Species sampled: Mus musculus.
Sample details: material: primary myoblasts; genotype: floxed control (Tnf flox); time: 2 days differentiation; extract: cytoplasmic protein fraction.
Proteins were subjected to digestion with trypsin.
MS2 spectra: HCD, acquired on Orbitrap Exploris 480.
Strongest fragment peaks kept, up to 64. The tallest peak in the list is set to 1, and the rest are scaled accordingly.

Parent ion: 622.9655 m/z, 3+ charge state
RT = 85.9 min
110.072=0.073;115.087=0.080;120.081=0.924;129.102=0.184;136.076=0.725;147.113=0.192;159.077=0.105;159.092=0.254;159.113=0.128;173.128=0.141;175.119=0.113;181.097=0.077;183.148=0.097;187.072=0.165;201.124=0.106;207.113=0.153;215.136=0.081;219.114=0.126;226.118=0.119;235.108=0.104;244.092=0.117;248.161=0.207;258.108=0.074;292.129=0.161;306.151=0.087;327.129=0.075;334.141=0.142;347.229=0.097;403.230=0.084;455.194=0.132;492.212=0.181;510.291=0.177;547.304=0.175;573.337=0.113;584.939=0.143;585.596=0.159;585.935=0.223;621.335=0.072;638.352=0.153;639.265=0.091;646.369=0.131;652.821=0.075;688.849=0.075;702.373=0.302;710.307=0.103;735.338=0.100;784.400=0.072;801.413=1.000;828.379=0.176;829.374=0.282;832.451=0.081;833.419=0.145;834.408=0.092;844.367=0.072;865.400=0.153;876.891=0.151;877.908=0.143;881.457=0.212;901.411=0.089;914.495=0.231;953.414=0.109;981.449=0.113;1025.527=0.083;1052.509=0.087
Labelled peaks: 147.11 is y1, 248.16 is y2, 347.23 is y3, 510.29 is y4, 638.35 is y5, 801.41 is y6, 914.50 is y7, 235.11 is b2, 492.21 is b5, 710.31 is b7, 953.41 is b9, 129.10 is y1-H2O, 621.34 is y5-NH3, 784.40 is y6-NH3, 1025.53 is y8-NH3, 207.11 is a2, 159.08 is internal-SA, 173.13 is internal-VT-CO, 187.07 is internal-AD, 201.12 is internal-VT, 219.11 is internal-AF, 244.09 is internal-DQ, 258.11 is internal-ADA, 292.13 is internal-YQ, 334.14 is internal-DAF, 455.19 is internal-YQY, 120.08 is immonium F, 136.08 is immonium Y
Suggested sequence: FSADAFADQLYQYVTK, fairly high, 90%
Elemental formula: C87H123N19O27 | Monoisotopic mass: 1865.8836 Da | Precursor mass error: -4.8 ppm | Explained intensity: 56% | Cleavages seen: 10 of 15 | Protein: Alpha-1,3/1,6-mannosyltransferase ALG2 (Alg2, Q9DBE8) | Location: 398-413